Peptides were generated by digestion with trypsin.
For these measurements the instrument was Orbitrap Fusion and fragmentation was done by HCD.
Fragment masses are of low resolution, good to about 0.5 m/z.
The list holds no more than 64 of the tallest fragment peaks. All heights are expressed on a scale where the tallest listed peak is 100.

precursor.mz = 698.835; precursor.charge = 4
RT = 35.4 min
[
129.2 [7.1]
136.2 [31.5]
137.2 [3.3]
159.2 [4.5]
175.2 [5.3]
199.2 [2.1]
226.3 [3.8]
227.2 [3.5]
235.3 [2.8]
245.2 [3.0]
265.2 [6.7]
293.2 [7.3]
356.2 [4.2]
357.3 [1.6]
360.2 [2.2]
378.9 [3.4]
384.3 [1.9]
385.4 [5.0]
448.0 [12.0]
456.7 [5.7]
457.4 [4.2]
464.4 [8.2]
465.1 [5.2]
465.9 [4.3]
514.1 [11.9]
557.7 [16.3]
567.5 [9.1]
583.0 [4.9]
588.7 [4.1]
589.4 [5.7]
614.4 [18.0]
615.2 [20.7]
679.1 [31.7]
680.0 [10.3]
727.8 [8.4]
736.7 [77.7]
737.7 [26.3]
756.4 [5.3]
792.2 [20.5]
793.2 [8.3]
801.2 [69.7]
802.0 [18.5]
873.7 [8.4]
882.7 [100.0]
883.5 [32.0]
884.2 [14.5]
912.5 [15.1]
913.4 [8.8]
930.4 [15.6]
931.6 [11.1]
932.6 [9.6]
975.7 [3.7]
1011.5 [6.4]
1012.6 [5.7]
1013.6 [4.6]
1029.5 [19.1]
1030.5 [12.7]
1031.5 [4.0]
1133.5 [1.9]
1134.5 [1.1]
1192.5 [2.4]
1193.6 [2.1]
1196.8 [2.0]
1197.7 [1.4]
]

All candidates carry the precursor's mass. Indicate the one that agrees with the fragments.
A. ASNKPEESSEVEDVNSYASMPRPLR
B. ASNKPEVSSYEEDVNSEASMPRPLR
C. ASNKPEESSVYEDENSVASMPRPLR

Answer: C (ASNKPEESSVYEDENSVASMPRPLR).

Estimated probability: 99%
Interpreted peaks: y1 (175.2) | y8++ (464.4) | y9++ (514.1) | y10++ (557.7) | y11++ (614.4) | y12++ (679.1) | y13++ (736.7) | y14++ (801.2) | y15++ (882.7) | y17++ (975.7) | b2 (159.2) | b7 (756.4) | b7++ (378.9) | b9 (930.4) | b10 (1029.5) | b11 (1192.5) | b16++ (884.2) | b9-H2O (912.5) | b10-H2O (1011.5) | a3 (245.2) | y13-NH3++ or y13-H2O++ (727.8) | b24+++ or y15-H2O++ (873.7) | imm Y (136.2) | b9 iso1 (931.6) | b10 iso1 (1030.5) | b11 iso1 (1193.6)